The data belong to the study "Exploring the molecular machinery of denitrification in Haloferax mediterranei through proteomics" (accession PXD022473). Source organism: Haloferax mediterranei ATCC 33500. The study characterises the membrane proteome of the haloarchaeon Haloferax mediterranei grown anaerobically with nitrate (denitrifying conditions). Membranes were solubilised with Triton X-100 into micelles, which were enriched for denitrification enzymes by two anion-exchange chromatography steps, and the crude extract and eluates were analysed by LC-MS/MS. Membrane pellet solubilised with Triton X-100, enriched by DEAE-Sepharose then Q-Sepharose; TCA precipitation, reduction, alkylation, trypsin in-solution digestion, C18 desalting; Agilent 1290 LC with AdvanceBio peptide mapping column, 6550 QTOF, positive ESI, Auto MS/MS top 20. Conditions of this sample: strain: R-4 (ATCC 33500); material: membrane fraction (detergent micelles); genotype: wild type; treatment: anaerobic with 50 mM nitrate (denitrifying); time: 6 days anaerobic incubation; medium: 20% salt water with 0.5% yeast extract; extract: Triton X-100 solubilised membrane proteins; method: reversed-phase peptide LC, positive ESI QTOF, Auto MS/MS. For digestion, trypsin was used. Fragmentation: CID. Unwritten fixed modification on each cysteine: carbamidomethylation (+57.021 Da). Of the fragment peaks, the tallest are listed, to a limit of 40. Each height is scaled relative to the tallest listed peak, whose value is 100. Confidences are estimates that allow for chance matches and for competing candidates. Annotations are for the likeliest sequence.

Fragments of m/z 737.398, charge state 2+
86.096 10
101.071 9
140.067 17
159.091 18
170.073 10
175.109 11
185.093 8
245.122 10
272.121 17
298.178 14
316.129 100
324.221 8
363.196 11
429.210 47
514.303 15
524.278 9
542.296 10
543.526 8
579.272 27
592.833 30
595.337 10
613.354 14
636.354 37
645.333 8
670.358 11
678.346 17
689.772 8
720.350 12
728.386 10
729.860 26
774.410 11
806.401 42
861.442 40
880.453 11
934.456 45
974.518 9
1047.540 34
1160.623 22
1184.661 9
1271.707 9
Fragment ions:
| m/z | ion |
|---|---|
| 774.410 | y(8) |
| 861.442 | y(9) |
| 974.518 | y(10) |
| 1184.661 | y(12) |
| 592.833 | y(12)^2+ |
| 1271.707 | y(13) |
| 636.354 | y(13)^2+ |
| 613.354 | b(6) |
| 185.093 | b(2)-H2O |
| 272.121 | b(3)-H2O |
| 595.337 | b(6)-H2O |
| 175.109 | a(2) |
| 728.386 | p-H2O^2+ |
| 298.178 | internal-SPL |
| 86.096 | Imm-L/I |
Peptide call: TTSPLLSDAASAALR (0.90)
Mods: none
Calculated mass: 1472.7835 Da
Intensity explained: 31%
Cleavages seen: 5 of 14
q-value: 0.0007
Neutral mass: 1472.781 Da
Likely co-fragmented peptide: WELLQQVDTSTR, 2+, precursor 738.38. Ions: b(2) 316.129, y(3) 363.196, b(3) 429.210, b(4) 542.296, y(5) 579.272, b(5) 670.358, y(7) 806.401, y(8) 934.456, y(9) 1047.540, y(10) 1160.623